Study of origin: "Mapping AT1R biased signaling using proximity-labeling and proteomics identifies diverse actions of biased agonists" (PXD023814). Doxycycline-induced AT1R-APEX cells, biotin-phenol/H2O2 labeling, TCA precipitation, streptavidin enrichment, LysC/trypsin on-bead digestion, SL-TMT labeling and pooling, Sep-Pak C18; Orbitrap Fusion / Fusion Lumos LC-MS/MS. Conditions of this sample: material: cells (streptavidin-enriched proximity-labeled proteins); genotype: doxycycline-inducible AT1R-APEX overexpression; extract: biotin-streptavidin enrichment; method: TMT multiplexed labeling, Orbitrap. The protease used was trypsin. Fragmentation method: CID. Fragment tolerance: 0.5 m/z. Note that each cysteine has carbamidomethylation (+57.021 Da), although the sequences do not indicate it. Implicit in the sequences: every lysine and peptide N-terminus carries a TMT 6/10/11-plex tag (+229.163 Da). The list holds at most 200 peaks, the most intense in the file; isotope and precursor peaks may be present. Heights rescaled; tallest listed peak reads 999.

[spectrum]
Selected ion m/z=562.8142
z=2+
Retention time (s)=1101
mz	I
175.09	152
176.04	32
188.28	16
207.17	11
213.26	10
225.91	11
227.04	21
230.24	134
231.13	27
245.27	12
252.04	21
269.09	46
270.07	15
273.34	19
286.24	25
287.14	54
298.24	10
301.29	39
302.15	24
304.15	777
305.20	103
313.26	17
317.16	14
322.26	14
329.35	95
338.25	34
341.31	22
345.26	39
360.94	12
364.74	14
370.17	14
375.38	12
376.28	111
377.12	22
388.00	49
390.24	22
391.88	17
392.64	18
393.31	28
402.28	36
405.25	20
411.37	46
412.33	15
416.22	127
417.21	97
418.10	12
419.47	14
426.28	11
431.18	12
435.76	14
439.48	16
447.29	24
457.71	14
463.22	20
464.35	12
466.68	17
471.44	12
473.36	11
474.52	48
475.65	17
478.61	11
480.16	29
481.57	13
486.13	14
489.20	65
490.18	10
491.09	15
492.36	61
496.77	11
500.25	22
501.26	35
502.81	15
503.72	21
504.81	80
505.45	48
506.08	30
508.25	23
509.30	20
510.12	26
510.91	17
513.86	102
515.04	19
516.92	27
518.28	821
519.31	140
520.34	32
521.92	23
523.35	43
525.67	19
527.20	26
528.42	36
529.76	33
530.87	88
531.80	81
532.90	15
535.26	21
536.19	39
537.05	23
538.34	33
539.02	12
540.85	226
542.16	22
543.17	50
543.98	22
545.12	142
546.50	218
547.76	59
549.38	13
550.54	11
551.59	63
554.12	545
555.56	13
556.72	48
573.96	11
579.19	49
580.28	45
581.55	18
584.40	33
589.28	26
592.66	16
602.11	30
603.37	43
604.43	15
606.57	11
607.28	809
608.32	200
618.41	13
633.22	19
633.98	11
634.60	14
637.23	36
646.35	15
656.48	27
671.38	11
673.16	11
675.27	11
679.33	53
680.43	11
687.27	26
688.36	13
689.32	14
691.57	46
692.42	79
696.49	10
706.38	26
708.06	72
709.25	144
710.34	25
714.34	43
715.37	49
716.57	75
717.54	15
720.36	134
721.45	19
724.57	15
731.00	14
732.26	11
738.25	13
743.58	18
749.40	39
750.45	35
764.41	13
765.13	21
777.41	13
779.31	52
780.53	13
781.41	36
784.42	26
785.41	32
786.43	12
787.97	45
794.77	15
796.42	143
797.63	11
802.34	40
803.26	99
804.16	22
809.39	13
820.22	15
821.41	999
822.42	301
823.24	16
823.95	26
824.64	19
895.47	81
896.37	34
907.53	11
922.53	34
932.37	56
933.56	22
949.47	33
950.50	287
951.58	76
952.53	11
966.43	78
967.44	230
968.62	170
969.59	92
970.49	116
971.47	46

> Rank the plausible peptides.
  VYDITER: 98%

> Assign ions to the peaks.
175.09,y1
287.14,y2-NH3
301.29,a1
304.15,y2
329.35,b1
405.25,y3
492.36,b2
500.25,y4-H2O
501.26,y4-NH3
518.28,y4
519.31,y4 isotope
554.12,prec-H2O^2
589.28,b3-H2O
607.28,b3
608.32,b3 isotope
720.36,b4
721.45,b4 isotope
779.31,y6-NH3
796.42,y6
821.41,b5
822.42,b5 isotope
950.50,b6
951.58,b6 isotope

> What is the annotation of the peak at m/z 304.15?
m/z 304.15: y2, the last 2 residues (ER), charge 1+.

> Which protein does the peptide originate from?
Putative RNA polymerase II subunit B1 CTD phosphatase RPAP2 (RPAP2, Q8IXW5), residues 126 to 132.

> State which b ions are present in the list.
b1, b2, b3, b4, b5 and b6.